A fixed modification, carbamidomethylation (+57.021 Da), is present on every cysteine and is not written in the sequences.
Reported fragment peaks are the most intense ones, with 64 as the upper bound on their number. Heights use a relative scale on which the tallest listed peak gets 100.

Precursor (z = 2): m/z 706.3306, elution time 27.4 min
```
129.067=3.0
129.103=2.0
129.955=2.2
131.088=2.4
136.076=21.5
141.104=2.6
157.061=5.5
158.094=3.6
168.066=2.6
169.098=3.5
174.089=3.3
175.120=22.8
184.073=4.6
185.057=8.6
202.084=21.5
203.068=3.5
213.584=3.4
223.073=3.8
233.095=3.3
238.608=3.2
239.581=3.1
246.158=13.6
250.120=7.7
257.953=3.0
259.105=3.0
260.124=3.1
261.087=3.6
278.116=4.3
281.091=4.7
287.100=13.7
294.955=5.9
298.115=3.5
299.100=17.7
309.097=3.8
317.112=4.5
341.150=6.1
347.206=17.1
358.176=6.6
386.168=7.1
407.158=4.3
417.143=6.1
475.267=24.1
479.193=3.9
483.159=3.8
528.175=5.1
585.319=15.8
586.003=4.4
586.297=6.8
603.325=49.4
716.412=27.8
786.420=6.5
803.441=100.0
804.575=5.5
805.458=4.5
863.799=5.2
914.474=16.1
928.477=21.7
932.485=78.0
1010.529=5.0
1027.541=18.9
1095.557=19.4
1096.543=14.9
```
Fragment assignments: 136.076 [imm. Y]; 158.094 [y1-NH3]; 174.089 [a2]; 175.120 [y1]; 184.073 [b2-H2O]; 185.057 [b2-NH3]; 202.084 [b2]; 203.068 [int(SN[Deamidated])]; 246.158 [y2]; 299.100 [b3-H2O]; 317.112 [b3]; 347.206 [y3]; 358.176 [int(QQT)]; 475.267 [y4]; 585.319 [y5-H2O]; 586.297 [y5-NH3]; 603.325 [y5]; 716.412 [y6]; 786.420 [y7-NH3]; 803.441 [y7]; 914.474 [y8-H2O]; 932.485 [y8]; 1095.557 [y9]
Candidate peptides:
#1 NSN[Deamidated]YESIQQTAR (80%)
#2 N[Deamidated]SNYESIQQTAR (20%)
Same sequence; the site is what is uncertain.
Protein's organism: Homo sapiens

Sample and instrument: Species of origin: Homo sapiens. The proteins had been digested by trypsin. Peptides were fragmented with HCD.